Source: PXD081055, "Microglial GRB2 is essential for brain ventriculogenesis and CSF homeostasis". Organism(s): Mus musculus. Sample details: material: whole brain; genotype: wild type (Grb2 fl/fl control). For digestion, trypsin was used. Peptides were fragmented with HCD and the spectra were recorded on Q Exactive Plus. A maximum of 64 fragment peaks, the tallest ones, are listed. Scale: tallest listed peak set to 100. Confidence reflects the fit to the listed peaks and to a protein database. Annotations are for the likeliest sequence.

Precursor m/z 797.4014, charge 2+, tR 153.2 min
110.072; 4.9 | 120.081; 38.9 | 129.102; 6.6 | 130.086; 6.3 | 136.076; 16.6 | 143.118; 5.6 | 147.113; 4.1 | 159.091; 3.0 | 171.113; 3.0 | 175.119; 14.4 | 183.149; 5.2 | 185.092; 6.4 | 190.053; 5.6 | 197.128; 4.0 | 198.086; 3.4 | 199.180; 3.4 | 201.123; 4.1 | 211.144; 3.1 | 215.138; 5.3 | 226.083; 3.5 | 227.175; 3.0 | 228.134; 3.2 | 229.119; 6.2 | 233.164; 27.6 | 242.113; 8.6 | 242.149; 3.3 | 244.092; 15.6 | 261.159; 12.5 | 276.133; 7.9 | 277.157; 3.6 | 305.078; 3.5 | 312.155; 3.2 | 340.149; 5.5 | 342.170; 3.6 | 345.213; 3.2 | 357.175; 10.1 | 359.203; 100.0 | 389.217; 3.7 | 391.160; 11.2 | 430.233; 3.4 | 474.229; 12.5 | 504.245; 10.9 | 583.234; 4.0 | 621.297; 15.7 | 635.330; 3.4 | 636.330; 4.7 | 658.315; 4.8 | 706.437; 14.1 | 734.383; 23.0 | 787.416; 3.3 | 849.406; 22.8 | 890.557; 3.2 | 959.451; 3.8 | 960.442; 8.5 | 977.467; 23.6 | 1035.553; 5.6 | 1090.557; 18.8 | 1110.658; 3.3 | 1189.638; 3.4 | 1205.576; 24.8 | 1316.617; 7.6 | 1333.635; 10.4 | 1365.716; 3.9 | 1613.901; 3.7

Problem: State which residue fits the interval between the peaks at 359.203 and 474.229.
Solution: Measured gap 115.026 versus residue mass 115.027: a match to aspartate (D).

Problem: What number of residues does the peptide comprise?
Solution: 13 residues.

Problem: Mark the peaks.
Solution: immonium F 120.08, y1 175.12, PS internal 185.09, DL-CO internal 201.12, DL internal 229.12, a2 233.16, LQ internal 242.15, QD internal 244.09, b2 261.16, FQ internal 276.13, QDL internal 357.18, y3 359.20, b3 389.22, FQD internal 391.16, y4 474.23, b4 504.25, y5 621.30, y11-H2O²⁺ 658.32, y6 734.38, y7 849.41, y8-H2O 959.45, y8-NH3 960.44, y8 977.47, y9 1090.56, y10 1205.58, y11-NH3 1316.62, y11 1333.64

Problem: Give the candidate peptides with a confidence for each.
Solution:
  LFQDLQDLFDPSR (high)

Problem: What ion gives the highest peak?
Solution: m/z 359.203 is due to y3, that is, the last 3 residues (PSR), charge 1+.

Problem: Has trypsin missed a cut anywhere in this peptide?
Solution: No missed cleavages.

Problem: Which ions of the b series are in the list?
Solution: b2, b3 and b4.